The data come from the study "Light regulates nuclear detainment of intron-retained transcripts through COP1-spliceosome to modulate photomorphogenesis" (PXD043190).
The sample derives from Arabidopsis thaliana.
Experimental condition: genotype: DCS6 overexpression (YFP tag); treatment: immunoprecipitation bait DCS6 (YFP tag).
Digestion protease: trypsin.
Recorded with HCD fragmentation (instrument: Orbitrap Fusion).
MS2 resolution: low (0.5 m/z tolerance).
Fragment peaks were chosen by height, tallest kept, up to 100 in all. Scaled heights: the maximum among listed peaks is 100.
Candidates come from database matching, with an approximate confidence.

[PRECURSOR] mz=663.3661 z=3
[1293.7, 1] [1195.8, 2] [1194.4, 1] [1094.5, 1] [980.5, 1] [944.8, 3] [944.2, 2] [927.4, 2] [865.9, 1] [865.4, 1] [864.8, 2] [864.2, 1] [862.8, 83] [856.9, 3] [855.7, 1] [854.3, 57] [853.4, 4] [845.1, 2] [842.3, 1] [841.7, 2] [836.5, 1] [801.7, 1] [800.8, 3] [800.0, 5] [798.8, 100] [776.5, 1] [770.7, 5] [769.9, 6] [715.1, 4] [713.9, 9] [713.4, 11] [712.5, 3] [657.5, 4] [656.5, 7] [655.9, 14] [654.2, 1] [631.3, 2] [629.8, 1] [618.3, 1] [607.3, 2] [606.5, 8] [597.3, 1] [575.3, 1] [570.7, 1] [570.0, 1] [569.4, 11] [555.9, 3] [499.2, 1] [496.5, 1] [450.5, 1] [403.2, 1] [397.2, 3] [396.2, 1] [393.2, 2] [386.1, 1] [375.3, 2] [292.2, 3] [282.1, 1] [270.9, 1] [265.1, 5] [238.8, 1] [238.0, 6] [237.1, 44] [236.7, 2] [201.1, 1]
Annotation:
- 712.5: y6
- 555.9: y9^2 +LRE
- 606.5: y10^2 +T
- 655.9: y11^2 +V
- 713.4: y12^2 +D
- 769.9: y13^2 +I
- 798.8: y14^2 +G
- 862.8: y15^2 +Q
- 265.1: b2 +TY
- 393.2: b3 +Q
- 569.4: y15-H2O^3
- 375.3: b3-H2O
- 237.1: a2
Best candidate: TYQGIDVTLREPLVIDR
Estimated probability: 99%
Runners-up: -
Mods: none
Molecular formula: C88H146N24O28
Mass error: +1.3 ppm
Share of listed intensity explained: 63%
Bonds covered: 8 of 16
Precursor neutral mass: 1987.076 Da
Peptide ends: one end was not made by the enzyme
Residues the ladder does not order: T1-Y2, L9-E11, P12-R17